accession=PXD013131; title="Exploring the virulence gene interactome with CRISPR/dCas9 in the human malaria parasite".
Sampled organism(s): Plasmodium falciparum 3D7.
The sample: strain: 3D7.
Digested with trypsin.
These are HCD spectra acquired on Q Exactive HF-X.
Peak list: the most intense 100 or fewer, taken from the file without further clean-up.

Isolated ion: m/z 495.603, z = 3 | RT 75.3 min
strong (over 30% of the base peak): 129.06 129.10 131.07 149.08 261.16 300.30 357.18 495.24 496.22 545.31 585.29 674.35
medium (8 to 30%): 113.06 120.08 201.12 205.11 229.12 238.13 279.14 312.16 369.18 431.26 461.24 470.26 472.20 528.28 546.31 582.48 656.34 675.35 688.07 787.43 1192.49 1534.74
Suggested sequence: IDLGADIIENGLNK - 0.99
Calculated monoisotopic mass: 1483.7882 Da
Explained intensity: 44%
Bond coverage: 8 of 13
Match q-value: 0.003
Order not fixed by the main ion series: I1-D2, L3-A5, G11-L12, N13-K14
What each peak is:
- 129.10: y1-H2O
- 201.12: a2
- 229.12: b2
- 261.16: y2
- 357.18: internal IEN
- 431.26: y4
- 470.26: b5
- 528.28: y5-NH3
- 545.31: y5
- 546.31: y5 13C
- 585.29: b6
- 656.34: y6-H2O
- 674.35: y6
- 675.35: y6 13C
- 787.43: y7